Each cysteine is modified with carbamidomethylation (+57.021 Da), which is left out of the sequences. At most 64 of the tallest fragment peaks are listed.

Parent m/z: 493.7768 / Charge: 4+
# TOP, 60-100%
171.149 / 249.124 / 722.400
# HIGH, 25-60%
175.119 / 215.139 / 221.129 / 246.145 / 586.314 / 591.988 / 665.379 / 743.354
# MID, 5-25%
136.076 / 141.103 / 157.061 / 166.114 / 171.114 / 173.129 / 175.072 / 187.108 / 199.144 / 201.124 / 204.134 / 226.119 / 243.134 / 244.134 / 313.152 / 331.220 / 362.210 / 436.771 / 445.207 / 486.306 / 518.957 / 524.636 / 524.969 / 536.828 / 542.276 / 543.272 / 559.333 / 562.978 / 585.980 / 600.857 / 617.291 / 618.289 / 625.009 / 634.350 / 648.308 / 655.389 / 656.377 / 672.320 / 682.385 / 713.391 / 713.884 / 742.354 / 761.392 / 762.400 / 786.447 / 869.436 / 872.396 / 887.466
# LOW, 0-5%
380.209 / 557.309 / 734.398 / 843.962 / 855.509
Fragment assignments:
175.119	y1
331.220	y2
166.114	y2++
559.333	y4
436.771	y7++
486.306	y8++
536.828	y9++
600.857	y10++
665.379	y11++
722.400	y12++
786.447	y13++
524.636	y13+++
843.962	y14++
562.978	y14+++
591.988	y15+++
625.009	y16+++
199.144	b2
655.389	y5-NH3
855.509	y7-NH3
656.377	y11-H2O++
713.391	y12-H2O++
713.884	y12-NH3++
542.276	b10-NH3++
171.149	a2
173.129	internal TV-CO
187.108	internal VS
201.124	internal TV
445.207	internal SDKN
524.969	y13+++ 13C
Rank 1: VVSDKNEQTVTVLVERR
Est. probability: 99%
Calculated mass: 1971.0749 Da; Precursor mass error: +1.6 ppm; Bond coverage: 13 of 16; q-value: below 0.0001; Order not shown by the fragments: T11-L13, V14-E15

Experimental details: Source organism: Paracoccus denitrificans PD1222. Sample conditions: strain: PD1222; material: cells; time: mid-exponential phase; extract: SDS lysate, tryptic peptides (SP3). Cleavage enzyme: trypsin. Spectra were acquired on Q Exactive.